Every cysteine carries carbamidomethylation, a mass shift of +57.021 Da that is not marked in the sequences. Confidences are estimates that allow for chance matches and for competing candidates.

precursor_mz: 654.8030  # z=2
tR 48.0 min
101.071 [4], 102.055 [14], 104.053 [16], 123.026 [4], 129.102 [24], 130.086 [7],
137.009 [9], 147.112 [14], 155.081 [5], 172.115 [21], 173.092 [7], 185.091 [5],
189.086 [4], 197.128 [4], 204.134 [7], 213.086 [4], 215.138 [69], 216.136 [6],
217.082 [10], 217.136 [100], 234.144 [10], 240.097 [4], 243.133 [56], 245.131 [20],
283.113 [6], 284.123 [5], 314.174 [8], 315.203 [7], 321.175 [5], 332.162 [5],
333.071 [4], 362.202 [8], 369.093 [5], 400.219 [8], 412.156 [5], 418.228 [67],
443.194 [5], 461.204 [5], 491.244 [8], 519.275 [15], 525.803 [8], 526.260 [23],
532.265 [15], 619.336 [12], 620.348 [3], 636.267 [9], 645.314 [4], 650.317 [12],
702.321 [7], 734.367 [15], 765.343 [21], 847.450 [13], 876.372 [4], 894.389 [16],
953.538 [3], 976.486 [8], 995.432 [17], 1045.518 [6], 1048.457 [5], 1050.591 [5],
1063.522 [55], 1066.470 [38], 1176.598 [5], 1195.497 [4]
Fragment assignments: imm(E) = 102.055, imm(M) = 104.053, y1-H2O+ = 129.102, y1-NH3+ = 130.086, y1+ = 147.112, int(AT-H2O) = 155.081, int(AT) = 173.092, int(PS) = 185.091, a2+ = 215.138, y2-H2O+ = 216.136, y2+ = 234.144, b2+ = 243.133, b3+ = 314.174, y3+ = 321.175, y4-H2O+ = 400.219, y4+ = 418.228, y5+ = 519.275, y6+ = 650.317, y7+ = 765.343, y8-H2O+ = 876.372, y8+ = 894.389, y9+ = 995.432, y10-H2O+ = 1048.457, y10+ = 1066.470
ID: LEATQ[Deamidated]DMTPSSK
Match probability: 0.99
Modifications: deamidation on Q5
Formula: C53H89N13O23S
Monoisotopic mass: 1307.5915 Da
Precursor mass error: -0.0 ppm
Neutral mass: 1307.591 Da

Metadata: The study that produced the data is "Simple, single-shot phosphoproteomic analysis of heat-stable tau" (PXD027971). The study's record names Macaca mulatta and Rattus norvegicus. Conditions of this sample: material: dorsolateral prefrontal cortex; time: 15.5 years of age; age group: young; extract: heat-stable fraction, total lysate (unenriched). The sample was digested using trypsin. Run on Q Exactive.